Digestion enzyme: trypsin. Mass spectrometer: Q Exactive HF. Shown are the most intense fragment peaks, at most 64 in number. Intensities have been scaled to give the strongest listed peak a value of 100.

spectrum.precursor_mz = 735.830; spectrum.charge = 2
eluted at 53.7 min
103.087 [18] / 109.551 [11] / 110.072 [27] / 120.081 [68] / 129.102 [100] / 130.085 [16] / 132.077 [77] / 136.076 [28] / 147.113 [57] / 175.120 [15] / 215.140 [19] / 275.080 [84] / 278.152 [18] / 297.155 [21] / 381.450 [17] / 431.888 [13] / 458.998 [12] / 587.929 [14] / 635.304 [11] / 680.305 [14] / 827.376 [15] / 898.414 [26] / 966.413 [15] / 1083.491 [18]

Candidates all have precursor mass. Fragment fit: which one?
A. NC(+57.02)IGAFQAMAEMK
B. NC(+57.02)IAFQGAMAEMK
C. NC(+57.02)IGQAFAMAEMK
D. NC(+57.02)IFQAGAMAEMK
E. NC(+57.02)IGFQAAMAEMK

Answer: C (NC(+57.02)IGQAFAMAEMK). Count of matched b and y ions: 5 for A, 5 for B, 7 for C, 5 for D and 5 for E.

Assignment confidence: 99%
What each peak is: immonium F (120.081), y1-H2O (129.102), y1-NH3 (130.085), y1 (147.113), b2 (275.080), y2 (278.152), y6 (680.305), y7 (827.376), y8 (898.414), y10 (1083.491)